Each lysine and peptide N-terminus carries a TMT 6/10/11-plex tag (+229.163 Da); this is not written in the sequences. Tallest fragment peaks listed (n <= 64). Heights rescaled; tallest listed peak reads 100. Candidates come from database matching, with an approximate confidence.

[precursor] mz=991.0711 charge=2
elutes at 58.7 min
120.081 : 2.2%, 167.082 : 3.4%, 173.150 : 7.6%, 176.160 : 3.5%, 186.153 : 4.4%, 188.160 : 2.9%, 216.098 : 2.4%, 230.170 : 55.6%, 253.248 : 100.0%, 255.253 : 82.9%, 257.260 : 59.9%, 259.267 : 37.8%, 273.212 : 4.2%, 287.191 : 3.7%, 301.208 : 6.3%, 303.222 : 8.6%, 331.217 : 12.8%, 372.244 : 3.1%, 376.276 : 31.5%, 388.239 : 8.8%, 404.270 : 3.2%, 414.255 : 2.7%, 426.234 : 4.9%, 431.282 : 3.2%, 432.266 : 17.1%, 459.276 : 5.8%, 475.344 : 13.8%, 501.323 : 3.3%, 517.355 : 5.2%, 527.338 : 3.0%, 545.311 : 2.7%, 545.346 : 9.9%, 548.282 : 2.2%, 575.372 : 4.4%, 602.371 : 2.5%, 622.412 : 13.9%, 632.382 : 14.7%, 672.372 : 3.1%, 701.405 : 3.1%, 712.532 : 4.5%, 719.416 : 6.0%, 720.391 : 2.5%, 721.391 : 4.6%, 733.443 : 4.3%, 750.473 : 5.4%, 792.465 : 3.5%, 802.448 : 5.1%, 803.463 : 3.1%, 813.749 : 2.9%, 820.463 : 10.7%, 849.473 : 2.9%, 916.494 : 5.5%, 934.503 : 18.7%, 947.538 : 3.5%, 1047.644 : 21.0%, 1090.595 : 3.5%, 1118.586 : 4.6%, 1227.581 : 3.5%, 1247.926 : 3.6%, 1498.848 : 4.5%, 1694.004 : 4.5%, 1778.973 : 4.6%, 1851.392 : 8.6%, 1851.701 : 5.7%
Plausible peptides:
  TTLSSTNPSLQFVK, high
Modified residues: only the fixed ones
Formula: C83[13C]8H151N19[15N]2O27
Mass error: -1.1 ppm
Explained intensity: 41%
Measured neutral mass: 1980.128 Da
Marked peaks: Imm-F = 120.081; tag ion = 230.170; a1 = 303.222; b1 = 331.217; y1 = 376.276; a2 = 404.270; b2-H2O = 414.255; internal PSLQ = 426.234; b2 = 432.266; y2 = 475.344; a3 = 517.355; b3-H2O = 527.338; b3 = 545.346; y3 = 622.412; b4 = 632.382; internal PSLQFV = 672.372; b5-H2O = 701.405; b5 = 719.416; y4-NH3 = 733.443; y4 = 750.473; a6 = 792.465; b6-H2O = 802.448; b6 = 820.463; b7-H2O = 916.494; b7 = 934.503; y7 = 1047.644; a9 = 1090.595; b9 = 1118.586

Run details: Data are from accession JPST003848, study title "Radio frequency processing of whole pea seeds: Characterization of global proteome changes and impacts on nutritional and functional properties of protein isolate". Source species: Lathyrus oleraceus subsp. oleraceus. Recorded for this sample: material: seed protein isolate. Enzyme: trypsin. For these measurements the instrument was Q Exactive.